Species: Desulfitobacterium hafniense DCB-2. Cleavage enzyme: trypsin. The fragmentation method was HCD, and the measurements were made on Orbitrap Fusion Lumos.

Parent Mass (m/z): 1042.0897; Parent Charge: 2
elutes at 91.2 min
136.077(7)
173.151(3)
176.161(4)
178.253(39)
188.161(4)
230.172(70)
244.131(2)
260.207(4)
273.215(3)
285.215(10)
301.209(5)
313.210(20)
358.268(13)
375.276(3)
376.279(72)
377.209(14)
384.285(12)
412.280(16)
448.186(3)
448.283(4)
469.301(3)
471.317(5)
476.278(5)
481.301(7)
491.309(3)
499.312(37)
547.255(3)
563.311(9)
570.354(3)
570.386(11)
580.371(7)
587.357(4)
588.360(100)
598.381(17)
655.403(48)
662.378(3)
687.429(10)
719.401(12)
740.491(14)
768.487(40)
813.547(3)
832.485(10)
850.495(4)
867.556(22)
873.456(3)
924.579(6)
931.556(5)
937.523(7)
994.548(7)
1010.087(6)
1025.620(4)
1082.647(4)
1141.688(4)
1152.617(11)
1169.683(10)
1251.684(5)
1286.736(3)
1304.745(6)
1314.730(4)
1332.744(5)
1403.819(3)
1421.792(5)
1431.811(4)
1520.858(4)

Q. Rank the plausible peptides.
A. [+229.1629]-M[+15.9949]VSVGIVGTGSYVPDK[+229.1629] [secure, 99%]

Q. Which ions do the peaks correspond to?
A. 136.077 [Y immonium], 230.172 [whole tag], 244.131 [internal SVG], 358.268 [y1-H2O+], 376.279 [y1+], 377.209 [b1+], 412.280 [b2-CH4SO+], 448.283 [a2+], 476.278 [b2+], 491.309 [y2+], 499.312 [b3-CH4SO+], 563.311 [b3+], 570.354 [y3-H2O+], 588.360 [y3+], 598.381 [b4-CH4SO+], 655.403 [b5-CH4SO+], 662.378 [b4+], 687.429 [y4+], 719.401 [b5+], 768.487 [b6-CH4SO+], 832.485 [b6+], 850.495 [y5+], 867.556 [b7-CH4SO+], 924.579 [b8-CH4SO+], 931.556 [b7+], 937.523 [y6+], 994.548 [y7+], 1010.087 [precursor-CH4SO++], 1025.620 [b9-CH4SO+], 1082.647 [b10-CH4SO+], 1152.617 [y9+], 1169.683 [b11-CH4SO+], 1251.684 [y10+], 1332.744 [b12-CH4SO+], 1421.792 [y12+], 1431.811 [b13-CH4SO+], 1520.858 [y13+]

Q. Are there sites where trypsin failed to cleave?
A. Zero missed sites.

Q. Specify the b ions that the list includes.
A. b1, b2, b3, b4, b5, b6 and b7.